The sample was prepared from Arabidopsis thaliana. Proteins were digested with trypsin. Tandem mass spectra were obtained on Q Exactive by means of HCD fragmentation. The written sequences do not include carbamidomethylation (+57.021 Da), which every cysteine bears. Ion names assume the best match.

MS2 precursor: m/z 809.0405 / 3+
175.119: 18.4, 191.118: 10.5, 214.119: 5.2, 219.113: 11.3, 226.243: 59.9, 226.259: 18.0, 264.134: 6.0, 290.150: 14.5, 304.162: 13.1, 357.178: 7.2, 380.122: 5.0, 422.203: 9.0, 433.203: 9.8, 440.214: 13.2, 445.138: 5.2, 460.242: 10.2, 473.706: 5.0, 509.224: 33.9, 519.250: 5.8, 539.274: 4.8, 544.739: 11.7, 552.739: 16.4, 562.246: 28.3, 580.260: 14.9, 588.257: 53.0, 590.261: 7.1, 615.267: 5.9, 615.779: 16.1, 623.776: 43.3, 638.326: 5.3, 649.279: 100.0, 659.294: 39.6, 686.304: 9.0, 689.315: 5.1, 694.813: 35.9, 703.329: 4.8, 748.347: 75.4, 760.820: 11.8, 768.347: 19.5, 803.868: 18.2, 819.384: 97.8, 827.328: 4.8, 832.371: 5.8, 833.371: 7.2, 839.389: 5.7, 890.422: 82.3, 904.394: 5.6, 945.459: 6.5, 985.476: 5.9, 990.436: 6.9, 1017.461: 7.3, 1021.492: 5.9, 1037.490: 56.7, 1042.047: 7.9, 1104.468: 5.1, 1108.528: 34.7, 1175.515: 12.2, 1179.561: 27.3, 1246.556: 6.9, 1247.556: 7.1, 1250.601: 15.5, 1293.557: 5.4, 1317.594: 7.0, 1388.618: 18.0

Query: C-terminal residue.
Arginine (R).

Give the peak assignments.
175.119 y(1) +R | 304.162 y(2) +E | 433.203 y(3) +E | 562.246 y(4) +E | 649.279 y(5) +S | 748.347 y(6) +V | 819.384 y(7) +A | 890.422 y(8) +A | 1037.490 y(9) +F | 519.250 y(9)²⁺ | 1108.528 y(10) +A | 1179.561 y(11) +A | 1250.601 y(12) +A | 839.389 y(16)²⁺ | 357.178 b(4) | 990.436 b(9) | 1104.468 b(10) +N | 1175.515 b(11) +A | 1246.556 b(12) +A | 1317.594 b(13) +A | 1388.618 b(14) +A | 440.214 b(5)-H3PO4 | 191.118 int AF-CO | 214.119 int AAA | 219.113 int AF | 290.150 int AAF | 380.122 int PTT[+79.9663] | 590.261 int PTT[+79.9663]PI | 638.326 int PINQNA | 1247.556 b(12) 13C

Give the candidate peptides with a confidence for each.
SAPTT[+79.9663]PINQNAAAAFAAVSEEER
Estimated confidence: 0.85
Runners-up: S[+79.9663]APTTPINQNAAAAFAAVSEEER (prob. 0.10)
The fragments leave the site open.

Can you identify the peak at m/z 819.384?
The identity of the m/z 819.384 peak is y(7): the last 7 residues (AVSEEER), charge 1+.

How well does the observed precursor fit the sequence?
Calculated m/z: 809.0392; error: +1.6 ppm.

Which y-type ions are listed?
y1, y2, y3, y4, y5, y6, y7, y8, y9, y10, y11, y12 and y16.

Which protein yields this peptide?
Phosphoenolpyruvate carboxykinase (ATP) 1 (PCK1, Q9T074), residues 62 to 84; it is shared, with other genes numbering 2.